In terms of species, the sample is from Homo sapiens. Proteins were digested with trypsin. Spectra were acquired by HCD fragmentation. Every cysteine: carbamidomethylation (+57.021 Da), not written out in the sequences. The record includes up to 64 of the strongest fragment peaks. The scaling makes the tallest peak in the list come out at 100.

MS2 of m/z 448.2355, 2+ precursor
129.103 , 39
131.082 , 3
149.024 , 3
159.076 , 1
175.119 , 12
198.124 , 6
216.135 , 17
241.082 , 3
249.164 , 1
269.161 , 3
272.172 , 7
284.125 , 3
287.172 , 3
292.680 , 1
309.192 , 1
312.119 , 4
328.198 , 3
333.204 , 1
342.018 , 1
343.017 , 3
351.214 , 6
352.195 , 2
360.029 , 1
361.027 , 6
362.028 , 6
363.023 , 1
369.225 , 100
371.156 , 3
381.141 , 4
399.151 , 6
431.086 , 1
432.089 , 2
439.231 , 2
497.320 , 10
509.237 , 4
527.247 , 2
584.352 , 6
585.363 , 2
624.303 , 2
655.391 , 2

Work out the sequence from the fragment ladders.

The precursor appears at m/z 448.2355 with charge 2+; its neutral mass is 894.456 Da.

y ladder, read from the C-terminal end, beginning with water plus a proton (19.018):
y1 175.119: +156.101 = R
y2 272.172: +97.053 = P
y3 369.225: +97.053 = P
y4 497.320: +128.095 = K
y5 584.352: +87.032 = S
y6 655.391: +71.039 = A
MH+ minus the last y ion: 240.07 = an open gap

b ladder from the N-terminus, baseline proton = 1.007:
b(n) 241.082: +240.075 = an open gap
b(n) 312.119: +71.037 = A
b(n) 399.151: +87.032 = S
b(n) 527.247: +128.096 = K
b(n) 624.303: +97.056 = P
MH+ minus water minus the last b ion: 253.15 = a gap (could be P + R, in either order)

The steps fix (240.075 Da)ASKPPR, where a mass stands for residues that they leave open.

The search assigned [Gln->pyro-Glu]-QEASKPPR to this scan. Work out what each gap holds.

- [Gln->pyro-Glu]-QE: calculated 240.075, observed 240.075
Calculated mass 894.456 Da; observed 894.456 Da.

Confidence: 0.99
What each peak is: 369.225 (y3); 216.135 (int(SK)); 175.119 (y1); 497.320 (y4); 272.172 (y2); 351.214 (y3-H2O); 399.151 (b4); 584.352 (y5); 198.124 (int(SK-H2O)); 312.119 (b3); 509.237 (b5-H2O); 381.141 (b4-H2O); 241.082 (b2); 287.172 (int(ASK)); 131.082 (int(AS-CO)); 328.198 (y6^2); 269.161 (int(ASK-H2O)); 371.156 (a4); 284.125 (a3); 527.247 (b5); 655.391 (y6); 352.195 (y3-NH3); 439.231 (prec-H2O^2); 624.303 (b6); 159.076 (int(AS)); 292.680 (y5^2); 249.164 (y4^2)